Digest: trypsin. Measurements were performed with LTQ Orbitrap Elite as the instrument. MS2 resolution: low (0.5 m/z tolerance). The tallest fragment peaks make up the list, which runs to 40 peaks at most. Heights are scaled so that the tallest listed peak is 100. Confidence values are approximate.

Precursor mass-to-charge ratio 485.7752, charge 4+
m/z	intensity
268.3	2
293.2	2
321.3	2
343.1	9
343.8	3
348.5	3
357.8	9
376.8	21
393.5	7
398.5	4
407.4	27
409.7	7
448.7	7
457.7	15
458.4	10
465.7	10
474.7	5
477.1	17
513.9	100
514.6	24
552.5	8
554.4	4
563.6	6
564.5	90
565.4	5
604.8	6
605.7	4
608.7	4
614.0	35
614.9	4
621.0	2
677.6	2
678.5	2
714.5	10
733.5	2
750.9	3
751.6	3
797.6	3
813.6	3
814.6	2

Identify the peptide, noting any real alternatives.
VK[Label:13C(6)15N(2)]GEYEVTPPK[Label:13C(6)15N(2)]LEGELK[Label:13C(6)15N(2)]
Confidence: high

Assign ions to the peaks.
| m/z | ion |
|---|---|
| 268.3 | y2 |
| 465.7 | y8²⁺ |
| 513.9 | y9²⁺ |
| 343.1 | y9³⁺ |
| 564.5 | y10²⁺ |
| 376.8 | y10³⁺ |
| 614.0 | y11²⁺ |
| 293.2 | b3 |
| 714.5 | b6 |
| 357.8 | b6²⁺ |
| 813.6 | b7 |
| 407.4 | b7²⁺ |
| 457.7 | b8²⁺ |

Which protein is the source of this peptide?
AHNAK nucleoprotein (Ahnak, E9Q616), residues 712 to 728.

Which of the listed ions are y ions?
y2, y8, y9, y10 and y11.

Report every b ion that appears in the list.
b3, b6, b7 and b8.